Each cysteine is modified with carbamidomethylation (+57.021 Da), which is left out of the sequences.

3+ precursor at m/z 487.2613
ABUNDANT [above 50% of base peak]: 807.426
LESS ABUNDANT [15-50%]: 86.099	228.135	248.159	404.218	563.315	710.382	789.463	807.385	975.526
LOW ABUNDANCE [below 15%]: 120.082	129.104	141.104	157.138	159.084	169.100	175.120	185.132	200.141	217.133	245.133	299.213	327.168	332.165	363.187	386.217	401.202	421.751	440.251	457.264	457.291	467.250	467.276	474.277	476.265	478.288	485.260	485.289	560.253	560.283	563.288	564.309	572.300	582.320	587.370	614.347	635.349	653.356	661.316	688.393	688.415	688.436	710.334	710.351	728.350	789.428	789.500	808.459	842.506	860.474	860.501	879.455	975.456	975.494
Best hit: GGLVGTPAPFSIDTK - very strong, 99%
Chemical formula: C66H106N16O21 | Calculated monoisotopic mass: 1458.7718 Da | Precursor mass error: -6.7 ppm | Protein match: Filamin-C (FLNC, Q14315) | Order not fixed by the main ion series: G1-L3, V4-T6, F10-S11, T14-K15
Peak annotations: 86.099 [Imm-L/I] | 120.082 [Imm-F] | 129.104 [y1-H2O] | 200.141 [a3] | 228.135 [b3] | 248.159 [y2] | 327.168 [internal GTPA] | 363.187 [y3] | 404.218 [y7 2+] | 476.265 [y4] | 564.309 [b7-H2O] | 582.320 [b7] | 635.349 [b8-H2O] | 653.356 [b8] | 661.316 [internal PFSIDT] | 710.382 [y6] | 789.428 [y7-H2O] | 807.426 [y7] | 975.526 [y9]

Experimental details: Source organism: Homo sapiens. The digest was prepared with trypsin. Mass spectrometer: TripleTOF 5600.